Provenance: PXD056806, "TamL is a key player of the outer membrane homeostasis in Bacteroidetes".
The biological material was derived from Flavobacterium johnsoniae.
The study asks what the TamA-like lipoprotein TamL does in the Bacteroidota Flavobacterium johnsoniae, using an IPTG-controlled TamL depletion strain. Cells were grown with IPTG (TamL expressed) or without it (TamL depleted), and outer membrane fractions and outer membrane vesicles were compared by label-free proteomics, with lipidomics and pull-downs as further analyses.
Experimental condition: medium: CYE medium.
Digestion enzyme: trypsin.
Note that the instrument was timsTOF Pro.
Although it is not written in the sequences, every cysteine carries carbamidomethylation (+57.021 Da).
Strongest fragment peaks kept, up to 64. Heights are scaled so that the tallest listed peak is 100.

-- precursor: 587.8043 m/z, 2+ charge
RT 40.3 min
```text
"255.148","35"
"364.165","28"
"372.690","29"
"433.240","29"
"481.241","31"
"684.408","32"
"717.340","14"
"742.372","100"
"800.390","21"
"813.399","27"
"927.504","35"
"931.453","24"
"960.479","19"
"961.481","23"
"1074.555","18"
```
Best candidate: TIFAPEHGFR [fairly confident, 90%]
Theoretical neutral mass: 1173.5931 Da; Mass error: +0.8 ppm; Intensity explained: 43%; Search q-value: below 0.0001; Precursor neutral mass: 1173.594 Da; Order not shown by the fragments: T1-I2, P5-R10
Assignments:
```text
"255.148","35" = ?
"364.165","28" = ?
"372.690","29" = ?
"433.240","29" = b4
"481.241","31" = ?
"684.408","32" = ?
"717.340","14" = ?
"742.372","100" = y6
"800.390","21" = ?
"813.399","27" = y7
"927.504","35" = ?
"931.453","24" = ?
"960.479","19" = y8
"961.481","23" = y8 isotope
"1074.555","18" = ?
```